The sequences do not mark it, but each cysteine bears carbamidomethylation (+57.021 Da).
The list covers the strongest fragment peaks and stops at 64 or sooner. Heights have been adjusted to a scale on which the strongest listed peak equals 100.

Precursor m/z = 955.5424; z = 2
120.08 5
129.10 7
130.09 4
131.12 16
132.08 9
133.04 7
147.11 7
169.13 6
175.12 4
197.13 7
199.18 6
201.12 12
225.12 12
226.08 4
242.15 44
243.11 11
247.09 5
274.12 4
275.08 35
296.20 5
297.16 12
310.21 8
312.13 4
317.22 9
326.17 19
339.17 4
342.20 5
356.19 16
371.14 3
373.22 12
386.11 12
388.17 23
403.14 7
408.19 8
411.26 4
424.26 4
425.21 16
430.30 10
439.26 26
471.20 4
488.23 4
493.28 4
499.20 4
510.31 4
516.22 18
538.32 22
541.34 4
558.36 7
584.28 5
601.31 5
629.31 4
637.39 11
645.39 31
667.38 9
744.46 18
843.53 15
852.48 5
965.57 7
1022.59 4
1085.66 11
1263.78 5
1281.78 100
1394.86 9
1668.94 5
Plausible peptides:
* LQNCLPVEIVVSQLGLK | 99%
Modifications: only the fixed ones
Calculated mass: 1909.0707 Da
Precursor mass error: -0.2 ppm
Fragment matches:
- 129.10: y1-H2O
- 130.09: y1-NH3
- 133.04: imm. C(cam)
- 147.11: y1
- 169.13: int PV-CO
- 197.13: int PV
- 225.12: b2-NH3
- 242.15: b2
- 243.11: int QN
- 247.09: int NC-CO
- 274.12: int CL
- 275.08: int NC
- 310.21: int LPV
- 317.22: y3
- 326.17: int PVE
- 339.17: b3-NH3
- 342.20: int VEI
- 356.19: b3
- 388.17: int NCL
- 403.14: int QNC
- 430.30: y4
- 439.26: int LPVE
- 488.23: a4
- 499.20: b4-NH3
- 516.22: b4
- 538.32: int PVEIV
- 541.34: y5-NH3
- 558.36: y5
- 601.31: a5
- 629.31: b5
- 637.39: int PVEIVV
- 645.39: y6
- 744.46: y7
- 843.53: y8
- 1085.66: y10
- 1263.78: y12-H2O
- 1281.78: y12
- 1394.86: y13
- 1668.94: y15

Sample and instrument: Species listed for the study: Spodoptera frugiperda and Trichoplusia ni. Conditions of this sample: strain: Sf21; material: cells; extract: tryptic peptides, high pH reversed-phase prefractionated; method: MaxQuant Andromeda peak list, HCD FTMS. Protease for the digest: trypsin. Fragment m/z values are singly charged equivalents where a charge could be assigned, and as recorded otherwise.